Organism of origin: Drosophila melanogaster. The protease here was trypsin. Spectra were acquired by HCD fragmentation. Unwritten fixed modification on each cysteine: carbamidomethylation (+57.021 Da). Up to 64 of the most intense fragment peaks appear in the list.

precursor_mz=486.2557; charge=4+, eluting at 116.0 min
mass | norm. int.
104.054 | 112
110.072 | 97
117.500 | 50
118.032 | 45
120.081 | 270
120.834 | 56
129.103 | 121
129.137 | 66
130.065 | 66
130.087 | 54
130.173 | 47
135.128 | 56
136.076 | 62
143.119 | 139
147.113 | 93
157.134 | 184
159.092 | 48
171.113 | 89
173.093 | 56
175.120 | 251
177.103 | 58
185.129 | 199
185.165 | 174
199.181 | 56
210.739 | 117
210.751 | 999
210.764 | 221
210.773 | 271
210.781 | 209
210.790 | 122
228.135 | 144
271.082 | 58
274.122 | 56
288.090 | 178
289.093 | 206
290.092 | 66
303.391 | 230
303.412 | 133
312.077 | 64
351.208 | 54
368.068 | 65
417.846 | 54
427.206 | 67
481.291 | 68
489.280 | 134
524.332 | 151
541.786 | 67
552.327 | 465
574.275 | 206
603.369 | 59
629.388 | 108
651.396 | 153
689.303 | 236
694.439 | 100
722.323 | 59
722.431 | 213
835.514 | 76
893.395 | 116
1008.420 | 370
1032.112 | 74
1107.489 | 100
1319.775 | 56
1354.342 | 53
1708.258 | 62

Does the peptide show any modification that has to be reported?
No, nothing to report.

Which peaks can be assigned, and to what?
y1 175.120
y3 427.206
y4 574.275
y5 689.303
y7 893.395
y8 1008.420
y9 1107.489
b4 481.291
b5 552.327
b6 651.396
b7 722.431
b8 835.514
a5 524.332
a7 694.439
H immonium 110.072
F immonium 120.081

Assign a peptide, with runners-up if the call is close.
LRPNAVALVDGFDFHDR, secure, 99%

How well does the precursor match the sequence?
Using the theoretical m/z of 486.2537, one obtains an error of +4.1 ppm.